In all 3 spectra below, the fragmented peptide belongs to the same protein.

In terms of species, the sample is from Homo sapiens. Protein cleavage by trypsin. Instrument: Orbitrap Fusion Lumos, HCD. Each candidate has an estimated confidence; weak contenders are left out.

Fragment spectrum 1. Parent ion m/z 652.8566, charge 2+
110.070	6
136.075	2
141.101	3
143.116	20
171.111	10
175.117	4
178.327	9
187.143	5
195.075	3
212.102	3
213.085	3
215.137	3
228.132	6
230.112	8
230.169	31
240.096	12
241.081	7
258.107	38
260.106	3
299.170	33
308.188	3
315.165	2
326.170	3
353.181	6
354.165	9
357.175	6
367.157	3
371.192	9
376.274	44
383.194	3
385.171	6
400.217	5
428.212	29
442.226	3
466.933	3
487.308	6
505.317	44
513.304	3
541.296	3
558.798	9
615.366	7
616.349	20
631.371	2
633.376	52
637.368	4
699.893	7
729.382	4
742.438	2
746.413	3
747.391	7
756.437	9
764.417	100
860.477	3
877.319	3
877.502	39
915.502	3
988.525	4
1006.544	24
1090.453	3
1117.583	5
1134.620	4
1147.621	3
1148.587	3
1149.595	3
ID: AVQEIMQEK[TMT6plex]
How sure: secure, 99%
Other possibilities: none found
Interpreted peaks: {"376.274": "y1", "505.317": "y2", "633.376": "y3", "764.417": "y4", "877.502": "y5", "1006.544": "y6", "171.111": "b2", "299.170": "b3", "428.212": "b4", "541.296": "b5", "487.308": "y2-H2O", "615.366": "y3-H2O", "616.349": "y3-NH3", "746.413": "y4-H2O", "747.391": "y4-NH3", "860.477": "y5-NH3", "988.525": "y6-H2O", "1117.583": "y7-NH3", "558.798": "y7-H2O²⁺", "143.116": "a2", "400.217": "a4", "513.304": "a5", "228.132": "internal VQ", "230.112": "internal QE-CO", "240.096": "internal QE-H2O", "258.107": "internal QE", "260.106": "internal MQ", "353.181": "internal QEI-H2O", "357.175": "internal VQE", "371.192": "internal QEI", "230.169": "intact tag"}

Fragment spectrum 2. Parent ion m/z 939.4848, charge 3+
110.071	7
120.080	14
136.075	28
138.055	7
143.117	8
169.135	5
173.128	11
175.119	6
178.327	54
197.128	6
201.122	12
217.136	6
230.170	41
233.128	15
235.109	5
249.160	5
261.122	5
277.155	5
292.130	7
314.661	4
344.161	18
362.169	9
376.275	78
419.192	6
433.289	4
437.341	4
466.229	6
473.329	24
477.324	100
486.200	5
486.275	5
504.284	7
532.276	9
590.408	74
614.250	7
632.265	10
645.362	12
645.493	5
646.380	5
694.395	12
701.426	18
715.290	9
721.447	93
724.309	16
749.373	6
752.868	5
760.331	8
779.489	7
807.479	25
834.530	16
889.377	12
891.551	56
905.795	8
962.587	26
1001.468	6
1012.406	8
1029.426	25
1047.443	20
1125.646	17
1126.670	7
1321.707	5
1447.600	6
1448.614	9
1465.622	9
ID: TVDGMQQEGTPYTGILYAGIMLTK[TMT6plex]
How sure: secure, 99%
Other possibilities: none found
Interpreted peaks: {"376.275": "y1", "477.324": "y2", "590.408": "y3", "721.447": "y4", "834.530": "y5", "891.551": "y6", "962.587": "y7", "1125.646": "y8", "905.795": "y23³⁺", "201.122": "b2", "632.265": "b6", "760.331": "b7", "889.377": "b8", "1047.443": "b10", "1465.622": "b14", "486.200": "b5-H2O", "614.250": "b6-H2O", "1029.426": "b10-H2O", "1447.600": "b14-H2O", "1448.614": "b14-NH3", "173.128": "a2", "233.128": "internal PY-CO", "235.109": "internal YA", "249.160": "internal LY-CO", "261.122": "internal PY", "277.155": "internal LY", "292.130": "internal YAG", "344.161": "internal TPY-H2O", "362.169": "internal TPY", "419.192": "internal GTPY", "532.276": "internal PYTGI", "645.362": "internal PYTGIL", "136.075": "imm Y", "230.170": "intact tag"}

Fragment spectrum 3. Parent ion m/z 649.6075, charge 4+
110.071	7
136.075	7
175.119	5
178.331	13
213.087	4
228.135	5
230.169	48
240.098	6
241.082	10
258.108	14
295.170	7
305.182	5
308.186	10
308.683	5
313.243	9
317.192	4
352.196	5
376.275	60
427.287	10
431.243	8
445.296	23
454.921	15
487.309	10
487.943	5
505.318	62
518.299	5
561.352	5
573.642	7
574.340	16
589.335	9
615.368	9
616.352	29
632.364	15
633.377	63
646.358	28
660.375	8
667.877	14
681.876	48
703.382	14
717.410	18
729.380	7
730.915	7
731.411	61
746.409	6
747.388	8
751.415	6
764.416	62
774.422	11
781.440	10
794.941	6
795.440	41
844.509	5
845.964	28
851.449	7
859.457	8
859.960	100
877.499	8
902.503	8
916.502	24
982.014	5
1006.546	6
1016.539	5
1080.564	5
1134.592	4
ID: SK[TMT6plex]EEAC[Carbamidomethyl]K[TMT6plex]AVQEIMQEK[TMT6plex]
How sure: secure, 99%
Other possibilities: none found
Interpreted peaks: {"376.275": "y1", "505.318": "y2", "633.377": "y3", "317.192": "y3²⁺", "764.416": "y4", "877.499": "y5", "1006.546": "y6", "445.296": "b2", "574.340": "b3", "703.382": "b4", "352.196": "b4²⁺", "774.422": "b5", "646.358": "b7²⁺", "431.243": "b7³⁺", "681.876": "b8²⁺", "454.921": "b8³⁺", "731.411": "b9²⁺", "487.943": "b9³⁺", "795.440": "b10²⁺", "859.960": "b11²⁺", "573.642": "b11³⁺", "916.502": "b12²⁺", "487.309": "y2-H2O", "615.368": "y3-H2O", "616.352": "y3-NH3", "308.186": "y3-H2O²⁺", "308.683": "y3-NH3²⁺", "746.409": "y4-H2O", "747.388": "y4-NH3", "902.503": "y11-H2O²⁺", "427.287": "b2-H2O", "851.449": "b11-NH3²⁺", "228.135": "internal VQ", "240.098": "internal QE-H2O", "258.108": "internal QE", "518.299": "internal C[Carbamidomethyl]K[TMT6plex]", "589.335": "internal AC[Carbamidomethyl]K[TMT6plex]", "660.375": "internal AC[Carbamidomethyl]K[TMT6plex]A", "230.169": "intact tag"}

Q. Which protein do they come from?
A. Trifunctional purine biosynthetic protein adenosine-3 (GART, P22102).

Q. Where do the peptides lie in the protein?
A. SKEEACKAVQEIMQEK (163-178), AVQEIMQEK (170-178), TVDGMQQEGTPYTGILYAGIMLTK (258-281).

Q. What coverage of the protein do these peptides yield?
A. Of the 1010 residues in the protein, the peptides cover 40, or 4%.